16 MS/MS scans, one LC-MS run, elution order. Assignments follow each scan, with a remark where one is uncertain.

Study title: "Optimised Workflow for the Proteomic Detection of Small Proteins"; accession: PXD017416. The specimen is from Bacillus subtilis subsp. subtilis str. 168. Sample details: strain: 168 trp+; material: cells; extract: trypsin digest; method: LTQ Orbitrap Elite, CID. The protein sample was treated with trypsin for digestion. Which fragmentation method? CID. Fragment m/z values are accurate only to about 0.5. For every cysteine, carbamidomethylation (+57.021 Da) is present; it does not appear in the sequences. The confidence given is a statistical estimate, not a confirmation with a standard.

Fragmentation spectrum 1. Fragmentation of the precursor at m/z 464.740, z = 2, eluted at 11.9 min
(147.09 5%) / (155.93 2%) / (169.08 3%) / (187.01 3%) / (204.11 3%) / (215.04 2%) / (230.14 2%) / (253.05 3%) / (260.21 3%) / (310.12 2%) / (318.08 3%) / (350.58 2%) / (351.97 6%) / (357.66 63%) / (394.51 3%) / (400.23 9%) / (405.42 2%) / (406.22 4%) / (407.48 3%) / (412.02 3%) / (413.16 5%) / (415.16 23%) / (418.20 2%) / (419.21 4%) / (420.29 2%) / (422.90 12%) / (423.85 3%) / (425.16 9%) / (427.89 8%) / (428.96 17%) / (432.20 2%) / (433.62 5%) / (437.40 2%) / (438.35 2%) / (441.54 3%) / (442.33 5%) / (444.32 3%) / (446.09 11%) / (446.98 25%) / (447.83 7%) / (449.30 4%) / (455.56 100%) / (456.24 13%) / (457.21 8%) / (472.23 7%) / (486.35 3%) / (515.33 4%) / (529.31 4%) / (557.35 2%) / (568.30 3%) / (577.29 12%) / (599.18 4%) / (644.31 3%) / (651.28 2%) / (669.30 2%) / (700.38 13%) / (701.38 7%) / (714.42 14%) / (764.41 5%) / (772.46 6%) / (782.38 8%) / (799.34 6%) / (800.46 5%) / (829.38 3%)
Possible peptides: {"VDHDTTIK": "highly likely, 85%"}
Explained intensity: 49%; Source protein: Serine-protein kinase RsbW (rsbW, P17904); Measured neutral mass: 927.465 Da; Order not shown by the fragments: D4-T5
Peaks accounted for:
| m/z | ion |
|---|---|
| 147.09 | y1 |
| 187.01 | a2 |
| 215.04 | b2 |
| 260.21 | y2 |
| 357.66 | y6 2+ |
| 415.16 | y7 2+ |
| 444.32 | y4-H2O |
| 455.56 | precursor-H2O 2+ |
| 568.30 | b5 |
| 577.29 | y5 |
| 651.28 | b6-H2O |
| 669.30 | b6 |
| 714.42 | y6 |
| 764.41 | b7-H2O |
| 782.38 | b7 |
| 829.38 | y7 |

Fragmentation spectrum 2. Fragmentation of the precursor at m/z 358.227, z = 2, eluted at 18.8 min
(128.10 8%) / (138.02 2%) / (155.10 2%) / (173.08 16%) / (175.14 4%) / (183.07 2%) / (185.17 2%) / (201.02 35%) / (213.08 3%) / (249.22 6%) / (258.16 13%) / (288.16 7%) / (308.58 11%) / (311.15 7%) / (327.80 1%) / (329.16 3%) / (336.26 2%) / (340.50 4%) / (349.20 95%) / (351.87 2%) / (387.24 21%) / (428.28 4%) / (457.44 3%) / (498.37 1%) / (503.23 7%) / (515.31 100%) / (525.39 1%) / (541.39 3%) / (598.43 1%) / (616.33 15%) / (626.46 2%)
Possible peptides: {"SIGLGIR": "about even, 55%"}
Measured neutral mass: 714.439 Da
Peaks accounted for:
| m/z | ion |
|---|---|
| 173.08 | a2 |
| 175.14 | y1 |
| 183.07 | b2-H2O |
| 201.02 | b2 |
| 258.16 | b3 |
| 288.16 | y2 |
| 349.20 | precursor-H2O 2+ |
| 428.28 | b5 |
| 515.31 | y5 |
| 541.39 | b6 |

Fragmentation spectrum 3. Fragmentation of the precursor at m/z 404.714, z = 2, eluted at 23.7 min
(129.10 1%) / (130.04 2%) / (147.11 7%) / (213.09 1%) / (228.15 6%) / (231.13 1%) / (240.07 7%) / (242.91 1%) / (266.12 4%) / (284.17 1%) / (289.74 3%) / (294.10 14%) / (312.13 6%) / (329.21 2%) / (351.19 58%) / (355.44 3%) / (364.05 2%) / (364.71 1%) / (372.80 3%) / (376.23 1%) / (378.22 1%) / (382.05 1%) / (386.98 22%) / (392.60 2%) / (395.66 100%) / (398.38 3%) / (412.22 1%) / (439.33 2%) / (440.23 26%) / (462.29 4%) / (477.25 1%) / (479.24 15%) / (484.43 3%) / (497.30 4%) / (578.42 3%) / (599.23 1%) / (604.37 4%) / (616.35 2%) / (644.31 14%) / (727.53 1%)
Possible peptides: {"ETVQGFK": "highly likely, 85%"}
Explained intensity: 78%; Source protein: ATP synthase subunit beta (atpD, P37809); Measured neutral mass: 807.413 Da; Order not shown by the fragments: E1-T2
Peaks accounted for:
| m/z | ion |
|---|---|
| 147.11 | y1 |
| 240.07 | y4 2+ |
| 289.74 | y5 2+ |
| 294.10 | y2 |
| 312.13 | b3-H2O |
| 351.19 | y3 |
| 395.66 | precursor-H2O 2+ |
| 440.23 | b4-H2O |
| 462.29 | y4-NH3 |
| 479.24 | y4 |
| 497.30 | b5-H2O |
| 578.42 | y5 |
| 644.31 | b6-H2O |

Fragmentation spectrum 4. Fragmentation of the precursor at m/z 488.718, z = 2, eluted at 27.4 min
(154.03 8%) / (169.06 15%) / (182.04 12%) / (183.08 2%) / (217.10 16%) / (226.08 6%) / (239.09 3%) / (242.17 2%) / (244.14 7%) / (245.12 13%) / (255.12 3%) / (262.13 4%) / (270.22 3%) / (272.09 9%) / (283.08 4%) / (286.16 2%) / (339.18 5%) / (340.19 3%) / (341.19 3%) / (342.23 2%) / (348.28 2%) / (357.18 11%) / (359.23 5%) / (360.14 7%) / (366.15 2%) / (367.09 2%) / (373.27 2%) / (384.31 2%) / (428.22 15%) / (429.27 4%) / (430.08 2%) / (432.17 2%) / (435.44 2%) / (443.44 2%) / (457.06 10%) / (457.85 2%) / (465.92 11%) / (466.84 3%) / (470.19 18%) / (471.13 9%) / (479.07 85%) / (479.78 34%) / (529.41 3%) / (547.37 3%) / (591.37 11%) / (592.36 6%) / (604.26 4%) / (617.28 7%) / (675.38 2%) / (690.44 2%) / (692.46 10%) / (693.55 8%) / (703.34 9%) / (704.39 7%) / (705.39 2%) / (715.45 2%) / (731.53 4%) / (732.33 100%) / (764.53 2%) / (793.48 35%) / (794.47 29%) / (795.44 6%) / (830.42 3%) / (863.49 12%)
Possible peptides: {"LMDEPEDK": "highly likely, 85%"}
Explained intensity: 36%; Source protein: Phosphoglucosamine mutase (glmM, O34824); Measured neutral mass: 975.421 Da; Order not shown by the fragments: E4-E6
Peaks accounted for:
| m/z | ion |
|---|---|
| 217.10 | a2 |
| 244.14 | y2-H2O |
| 245.12 | b2 |
| 262.13 | y2 |
| 360.14 | b3 |
| 373.27 | y3-H2O |
| 470.19 | y4-H2O |
| 479.78 | precursor-H2O 2+ |
| 617.28 | y5 |
| 732.33 | y6 |
| 830.42 | b7 |
| 863.49 | y7 |

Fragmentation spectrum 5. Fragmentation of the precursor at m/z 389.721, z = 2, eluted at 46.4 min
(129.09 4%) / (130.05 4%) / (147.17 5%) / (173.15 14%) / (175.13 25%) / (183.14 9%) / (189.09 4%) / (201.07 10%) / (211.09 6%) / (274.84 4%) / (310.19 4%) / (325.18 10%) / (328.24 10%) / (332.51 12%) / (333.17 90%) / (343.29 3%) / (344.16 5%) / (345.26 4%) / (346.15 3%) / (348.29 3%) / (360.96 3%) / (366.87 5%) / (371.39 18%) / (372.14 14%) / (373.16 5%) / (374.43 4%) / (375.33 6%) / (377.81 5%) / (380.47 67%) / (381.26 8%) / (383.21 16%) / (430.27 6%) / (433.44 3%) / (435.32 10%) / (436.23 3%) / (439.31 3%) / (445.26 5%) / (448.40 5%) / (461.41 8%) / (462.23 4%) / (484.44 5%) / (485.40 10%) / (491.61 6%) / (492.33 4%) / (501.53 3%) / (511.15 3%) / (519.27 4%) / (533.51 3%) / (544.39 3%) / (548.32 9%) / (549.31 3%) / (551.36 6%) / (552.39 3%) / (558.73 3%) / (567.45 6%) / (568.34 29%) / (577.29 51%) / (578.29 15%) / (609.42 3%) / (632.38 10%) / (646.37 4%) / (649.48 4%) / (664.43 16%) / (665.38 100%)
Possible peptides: unassigned
Measured neutral mass: 777.427 Da

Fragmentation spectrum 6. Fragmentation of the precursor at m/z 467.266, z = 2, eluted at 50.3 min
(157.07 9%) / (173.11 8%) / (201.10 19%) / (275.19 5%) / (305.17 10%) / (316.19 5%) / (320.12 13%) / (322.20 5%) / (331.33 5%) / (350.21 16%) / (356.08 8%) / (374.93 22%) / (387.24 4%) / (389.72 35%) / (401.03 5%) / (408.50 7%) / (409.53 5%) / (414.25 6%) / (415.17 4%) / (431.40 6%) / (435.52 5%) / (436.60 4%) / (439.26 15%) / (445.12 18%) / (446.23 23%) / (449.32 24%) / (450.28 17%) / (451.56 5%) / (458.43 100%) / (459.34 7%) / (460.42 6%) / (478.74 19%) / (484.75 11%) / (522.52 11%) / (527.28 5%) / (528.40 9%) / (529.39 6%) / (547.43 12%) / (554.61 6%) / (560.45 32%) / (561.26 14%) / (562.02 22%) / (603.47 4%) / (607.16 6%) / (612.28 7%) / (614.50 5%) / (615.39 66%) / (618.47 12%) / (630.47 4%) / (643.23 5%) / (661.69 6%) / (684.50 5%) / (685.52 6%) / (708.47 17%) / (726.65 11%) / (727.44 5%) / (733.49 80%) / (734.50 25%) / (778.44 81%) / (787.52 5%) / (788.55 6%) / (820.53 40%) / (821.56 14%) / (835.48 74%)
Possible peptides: {"ISDASSLIK": "highly likely, 95%"}
Explained intensity: 31%; Source protein: Uncharacterized protein YetN (yetN, O06490); Measured neutral mass: 932.517 Da; Order not shown by the fragments: S5-I8
Peaks accounted for:
| m/z | ion |
|---|---|
| 173.11 | a2 |
| 201.10 | b2 |
| 316.19 | b3 |
| 387.24 | b4 |
| 458.43 | precursor-H2O 2+ |
| 547.43 | y5 |
| 618.47 | y6 |
| 733.49 | y7 |
| 734.50 | y7 isotope |
| 787.52 | b8 |
| 820.53 | y8 |
| 821.56 | y8 isotope |

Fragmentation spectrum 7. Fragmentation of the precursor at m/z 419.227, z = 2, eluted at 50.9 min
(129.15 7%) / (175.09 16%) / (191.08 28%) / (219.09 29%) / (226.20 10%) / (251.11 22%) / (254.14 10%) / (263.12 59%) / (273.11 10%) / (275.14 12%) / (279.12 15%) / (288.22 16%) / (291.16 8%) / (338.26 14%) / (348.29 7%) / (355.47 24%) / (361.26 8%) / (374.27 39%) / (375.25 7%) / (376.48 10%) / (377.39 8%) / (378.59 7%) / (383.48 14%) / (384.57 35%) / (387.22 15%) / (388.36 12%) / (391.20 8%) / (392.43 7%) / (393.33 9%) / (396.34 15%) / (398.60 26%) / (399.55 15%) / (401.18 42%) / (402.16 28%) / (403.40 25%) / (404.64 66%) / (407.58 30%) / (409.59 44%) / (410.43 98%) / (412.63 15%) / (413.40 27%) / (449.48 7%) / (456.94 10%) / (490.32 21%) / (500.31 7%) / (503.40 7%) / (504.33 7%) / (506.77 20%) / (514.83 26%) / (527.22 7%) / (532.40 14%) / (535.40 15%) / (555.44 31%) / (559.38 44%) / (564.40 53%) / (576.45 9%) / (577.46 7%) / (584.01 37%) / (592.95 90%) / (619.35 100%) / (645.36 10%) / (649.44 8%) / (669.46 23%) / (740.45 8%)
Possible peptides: {"MSSKEKK": "less likely, 35%"}
Measured neutral mass: 836.439 Da
Peaks accounted for:
| m/z | ion |
|---|---|
| 129.15 | y1-H2O |
| 191.08 | a2 |
| 219.09 | b2 |
| 275.14 | y2 |
| 288.22 | b3-H2O |
| 387.22 | y3-NH3 |
| 410.43 | precursor-H2O 2+ |
| 532.40 | y4 |
| 619.35 | y5 |

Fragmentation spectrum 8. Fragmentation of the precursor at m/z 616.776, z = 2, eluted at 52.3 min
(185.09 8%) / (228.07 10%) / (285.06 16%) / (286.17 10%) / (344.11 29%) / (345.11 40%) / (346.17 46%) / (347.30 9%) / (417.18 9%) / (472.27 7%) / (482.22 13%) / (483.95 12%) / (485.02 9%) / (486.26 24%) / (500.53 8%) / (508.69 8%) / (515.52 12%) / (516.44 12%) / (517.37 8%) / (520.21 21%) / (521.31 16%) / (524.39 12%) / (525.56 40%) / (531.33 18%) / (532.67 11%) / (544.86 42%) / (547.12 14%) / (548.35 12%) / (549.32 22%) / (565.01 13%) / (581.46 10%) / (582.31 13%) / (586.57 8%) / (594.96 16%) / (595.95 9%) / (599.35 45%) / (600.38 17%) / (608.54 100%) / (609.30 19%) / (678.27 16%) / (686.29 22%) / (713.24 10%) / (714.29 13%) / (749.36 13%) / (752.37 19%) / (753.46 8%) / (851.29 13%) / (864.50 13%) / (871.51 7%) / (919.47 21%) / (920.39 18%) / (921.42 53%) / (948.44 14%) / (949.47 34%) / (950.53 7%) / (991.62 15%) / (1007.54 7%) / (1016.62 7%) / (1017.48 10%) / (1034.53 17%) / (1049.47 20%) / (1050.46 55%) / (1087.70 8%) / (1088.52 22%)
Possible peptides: not identified
Measured neutral mass: 1231.537 Da

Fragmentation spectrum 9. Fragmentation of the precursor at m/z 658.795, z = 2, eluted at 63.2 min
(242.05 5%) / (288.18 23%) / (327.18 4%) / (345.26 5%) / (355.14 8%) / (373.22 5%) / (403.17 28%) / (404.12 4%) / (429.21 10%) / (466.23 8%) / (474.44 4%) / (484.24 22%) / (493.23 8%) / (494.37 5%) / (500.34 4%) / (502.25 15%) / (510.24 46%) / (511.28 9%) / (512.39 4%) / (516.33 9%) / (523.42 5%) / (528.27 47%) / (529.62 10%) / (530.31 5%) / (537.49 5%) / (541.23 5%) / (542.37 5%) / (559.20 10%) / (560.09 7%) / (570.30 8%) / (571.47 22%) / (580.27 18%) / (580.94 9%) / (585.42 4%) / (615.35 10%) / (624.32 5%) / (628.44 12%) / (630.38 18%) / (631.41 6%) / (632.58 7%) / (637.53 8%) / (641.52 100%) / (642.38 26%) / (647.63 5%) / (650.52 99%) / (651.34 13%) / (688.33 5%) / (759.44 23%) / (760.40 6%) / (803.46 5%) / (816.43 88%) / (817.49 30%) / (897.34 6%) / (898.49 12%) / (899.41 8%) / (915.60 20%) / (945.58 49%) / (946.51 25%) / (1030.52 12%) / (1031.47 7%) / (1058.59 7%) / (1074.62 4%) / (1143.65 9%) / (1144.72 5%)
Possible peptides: none found
Measured neutral mass: 1315.575 Da

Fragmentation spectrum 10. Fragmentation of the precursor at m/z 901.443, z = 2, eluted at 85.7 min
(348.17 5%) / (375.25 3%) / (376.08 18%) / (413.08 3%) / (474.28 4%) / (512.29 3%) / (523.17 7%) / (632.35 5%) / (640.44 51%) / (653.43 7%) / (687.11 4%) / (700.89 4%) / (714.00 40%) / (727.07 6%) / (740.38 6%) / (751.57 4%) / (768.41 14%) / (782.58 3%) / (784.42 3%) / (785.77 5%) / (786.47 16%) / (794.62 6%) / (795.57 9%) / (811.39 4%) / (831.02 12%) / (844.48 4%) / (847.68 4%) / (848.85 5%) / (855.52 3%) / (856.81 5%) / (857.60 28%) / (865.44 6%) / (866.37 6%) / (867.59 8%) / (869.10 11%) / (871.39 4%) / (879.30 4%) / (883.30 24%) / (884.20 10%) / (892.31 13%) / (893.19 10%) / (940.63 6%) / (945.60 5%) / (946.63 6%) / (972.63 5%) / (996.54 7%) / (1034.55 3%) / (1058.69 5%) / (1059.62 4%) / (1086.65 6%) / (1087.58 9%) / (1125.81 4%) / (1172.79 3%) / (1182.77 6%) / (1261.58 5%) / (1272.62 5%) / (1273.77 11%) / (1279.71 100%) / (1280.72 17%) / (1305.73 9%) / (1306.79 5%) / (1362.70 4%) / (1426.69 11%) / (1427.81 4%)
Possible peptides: no peptide assigned
Measured neutral mass: 1800.871 Da

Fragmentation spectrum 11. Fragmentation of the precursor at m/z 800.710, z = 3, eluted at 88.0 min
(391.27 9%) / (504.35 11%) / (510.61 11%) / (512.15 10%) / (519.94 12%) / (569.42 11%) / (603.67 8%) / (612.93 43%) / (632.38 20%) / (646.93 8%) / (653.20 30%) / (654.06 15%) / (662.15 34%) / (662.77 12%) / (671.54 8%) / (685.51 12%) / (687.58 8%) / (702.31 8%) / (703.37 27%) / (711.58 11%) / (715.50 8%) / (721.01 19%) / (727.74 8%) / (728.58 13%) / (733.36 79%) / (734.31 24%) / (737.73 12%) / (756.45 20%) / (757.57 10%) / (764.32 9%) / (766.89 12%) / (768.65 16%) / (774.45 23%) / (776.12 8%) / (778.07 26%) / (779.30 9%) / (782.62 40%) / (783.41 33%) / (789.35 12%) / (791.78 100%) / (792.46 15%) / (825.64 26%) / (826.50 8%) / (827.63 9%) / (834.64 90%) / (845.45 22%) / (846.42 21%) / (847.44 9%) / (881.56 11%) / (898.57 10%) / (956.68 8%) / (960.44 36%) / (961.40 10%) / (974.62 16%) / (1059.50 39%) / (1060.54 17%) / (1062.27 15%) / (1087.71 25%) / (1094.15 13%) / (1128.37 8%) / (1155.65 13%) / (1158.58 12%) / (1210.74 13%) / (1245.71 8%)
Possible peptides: {"CAADHVAETTVSVVNLPNDEMK": "highly likely, 90%"}
Explained intensity: 41%; Source protein: Ribonuclease Y (rny, O31774); Measured neutral mass: 2399.108 Da; Order not shown by the fragments: C1-V11, P17-E20, M21-K22
Peaks accounted for:
| m/z | ion |
|---|---|
| 569.42 | b11-H2O 2+ |
| 612.93 | b12-H2O 2+ |
| 662.15 | y18 3+ or b13-H2O 2+ |
| 671.54 | b13 2+ |
| 721.01 | b14 2+ |
| 733.36 | y6 |
| 734.31 | y6 isotope |
| 778.07 | b15 2+ |
| 834.64 | b16 2+ |
| 846.42 | y7 |
| 847.44 | y7 isotope |
| 960.44 | y8 |
| 961.40 | y8 isotope |
| 1059.50 | y9 |
| 1060.54 | y9 isotope |
| 1062.27 | b20 2+ |
| 1155.65 | b11 |
| 1158.58 | y10 |
| 1245.71 | y11 |

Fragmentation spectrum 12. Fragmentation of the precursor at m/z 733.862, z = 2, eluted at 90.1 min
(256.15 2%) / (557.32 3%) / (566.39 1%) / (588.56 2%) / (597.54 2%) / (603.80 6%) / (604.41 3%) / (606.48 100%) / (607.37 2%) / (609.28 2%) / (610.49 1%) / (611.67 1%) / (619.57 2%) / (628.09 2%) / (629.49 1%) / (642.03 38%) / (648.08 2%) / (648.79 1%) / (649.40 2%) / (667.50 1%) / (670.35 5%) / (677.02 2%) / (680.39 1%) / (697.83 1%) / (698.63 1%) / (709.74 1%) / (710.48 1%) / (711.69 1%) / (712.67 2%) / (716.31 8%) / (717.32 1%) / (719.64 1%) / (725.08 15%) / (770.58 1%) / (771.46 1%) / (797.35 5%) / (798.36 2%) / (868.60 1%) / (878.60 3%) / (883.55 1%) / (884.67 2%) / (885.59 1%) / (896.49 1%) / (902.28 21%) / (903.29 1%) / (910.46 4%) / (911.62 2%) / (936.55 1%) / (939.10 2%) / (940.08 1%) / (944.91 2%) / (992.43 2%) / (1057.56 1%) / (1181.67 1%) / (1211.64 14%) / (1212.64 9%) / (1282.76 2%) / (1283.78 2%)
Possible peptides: no peptide assigned
Measured neutral mass: 1465.709 Da

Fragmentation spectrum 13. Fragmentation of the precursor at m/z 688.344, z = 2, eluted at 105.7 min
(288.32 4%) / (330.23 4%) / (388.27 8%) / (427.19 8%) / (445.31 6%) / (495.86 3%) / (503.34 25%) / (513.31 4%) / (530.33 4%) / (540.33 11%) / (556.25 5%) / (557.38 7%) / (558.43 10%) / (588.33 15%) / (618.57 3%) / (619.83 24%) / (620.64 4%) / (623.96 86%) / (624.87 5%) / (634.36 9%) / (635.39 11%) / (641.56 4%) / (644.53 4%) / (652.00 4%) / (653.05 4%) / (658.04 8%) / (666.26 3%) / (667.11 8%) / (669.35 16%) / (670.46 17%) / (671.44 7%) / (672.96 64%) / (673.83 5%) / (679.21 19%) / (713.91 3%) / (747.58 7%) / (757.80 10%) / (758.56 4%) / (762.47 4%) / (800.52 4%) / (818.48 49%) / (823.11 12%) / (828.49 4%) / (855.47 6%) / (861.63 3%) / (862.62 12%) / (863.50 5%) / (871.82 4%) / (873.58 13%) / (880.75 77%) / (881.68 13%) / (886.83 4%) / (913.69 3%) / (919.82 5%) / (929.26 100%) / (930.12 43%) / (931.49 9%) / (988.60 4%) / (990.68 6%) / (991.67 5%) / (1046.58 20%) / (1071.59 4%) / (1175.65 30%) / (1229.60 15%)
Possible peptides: no reliable match
Measured neutral mass: 1374.673 Da

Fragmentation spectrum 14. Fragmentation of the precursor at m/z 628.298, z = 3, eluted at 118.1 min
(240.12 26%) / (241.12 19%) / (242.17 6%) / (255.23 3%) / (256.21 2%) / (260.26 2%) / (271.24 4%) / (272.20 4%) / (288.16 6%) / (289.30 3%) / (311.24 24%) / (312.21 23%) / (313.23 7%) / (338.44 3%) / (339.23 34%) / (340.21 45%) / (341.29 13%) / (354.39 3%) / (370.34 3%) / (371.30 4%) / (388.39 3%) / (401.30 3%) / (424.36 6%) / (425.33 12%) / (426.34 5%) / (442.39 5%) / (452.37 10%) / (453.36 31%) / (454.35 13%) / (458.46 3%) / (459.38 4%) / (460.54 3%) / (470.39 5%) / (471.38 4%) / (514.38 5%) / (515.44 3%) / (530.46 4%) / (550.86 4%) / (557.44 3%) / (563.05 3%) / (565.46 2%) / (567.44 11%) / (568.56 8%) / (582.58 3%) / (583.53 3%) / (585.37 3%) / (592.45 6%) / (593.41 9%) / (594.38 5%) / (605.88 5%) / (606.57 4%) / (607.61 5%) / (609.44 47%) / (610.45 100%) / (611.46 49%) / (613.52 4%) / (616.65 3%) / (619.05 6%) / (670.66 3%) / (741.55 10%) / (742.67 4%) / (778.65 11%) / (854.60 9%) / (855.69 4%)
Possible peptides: no reliable match
Measured neutral mass: 1881.872 Da

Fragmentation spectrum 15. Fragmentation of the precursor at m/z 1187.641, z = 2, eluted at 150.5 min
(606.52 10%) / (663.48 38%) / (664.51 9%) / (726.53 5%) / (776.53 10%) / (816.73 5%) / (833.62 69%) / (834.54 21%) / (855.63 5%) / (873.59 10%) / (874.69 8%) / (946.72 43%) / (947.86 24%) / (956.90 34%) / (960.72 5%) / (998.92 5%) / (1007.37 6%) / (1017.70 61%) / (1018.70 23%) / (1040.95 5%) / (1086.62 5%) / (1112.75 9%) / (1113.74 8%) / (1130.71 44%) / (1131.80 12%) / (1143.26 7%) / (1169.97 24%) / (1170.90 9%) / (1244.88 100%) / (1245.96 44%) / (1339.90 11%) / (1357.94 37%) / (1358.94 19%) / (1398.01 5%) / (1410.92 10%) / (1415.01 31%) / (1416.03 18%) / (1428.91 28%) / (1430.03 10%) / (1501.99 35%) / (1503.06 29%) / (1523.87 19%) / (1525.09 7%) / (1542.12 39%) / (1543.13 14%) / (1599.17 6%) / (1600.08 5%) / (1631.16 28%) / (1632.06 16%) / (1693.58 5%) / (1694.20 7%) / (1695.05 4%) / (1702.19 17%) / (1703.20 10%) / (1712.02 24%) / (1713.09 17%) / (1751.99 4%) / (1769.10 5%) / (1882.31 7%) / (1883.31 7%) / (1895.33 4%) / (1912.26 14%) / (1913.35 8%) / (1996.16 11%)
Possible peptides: no confident match
Measured neutral mass: 2373.267 Da

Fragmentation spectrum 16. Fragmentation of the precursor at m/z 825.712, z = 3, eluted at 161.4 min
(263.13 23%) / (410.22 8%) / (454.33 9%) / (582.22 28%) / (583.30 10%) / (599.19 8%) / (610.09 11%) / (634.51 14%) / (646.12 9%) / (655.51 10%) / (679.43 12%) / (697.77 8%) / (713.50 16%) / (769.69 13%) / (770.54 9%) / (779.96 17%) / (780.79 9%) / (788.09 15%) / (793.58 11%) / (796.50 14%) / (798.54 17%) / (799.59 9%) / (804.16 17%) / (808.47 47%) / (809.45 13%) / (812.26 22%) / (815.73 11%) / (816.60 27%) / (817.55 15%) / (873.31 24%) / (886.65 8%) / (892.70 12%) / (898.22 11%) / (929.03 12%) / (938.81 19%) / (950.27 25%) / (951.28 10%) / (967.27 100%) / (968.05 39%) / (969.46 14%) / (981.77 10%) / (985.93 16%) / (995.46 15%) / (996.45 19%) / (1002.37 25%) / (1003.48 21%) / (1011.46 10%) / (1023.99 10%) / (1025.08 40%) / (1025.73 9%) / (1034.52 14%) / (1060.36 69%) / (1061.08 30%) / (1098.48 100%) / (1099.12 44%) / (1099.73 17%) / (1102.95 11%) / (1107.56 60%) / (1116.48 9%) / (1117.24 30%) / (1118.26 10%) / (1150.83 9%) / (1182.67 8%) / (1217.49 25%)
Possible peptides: unidentified
Measured neutral mass: 2474.114 Da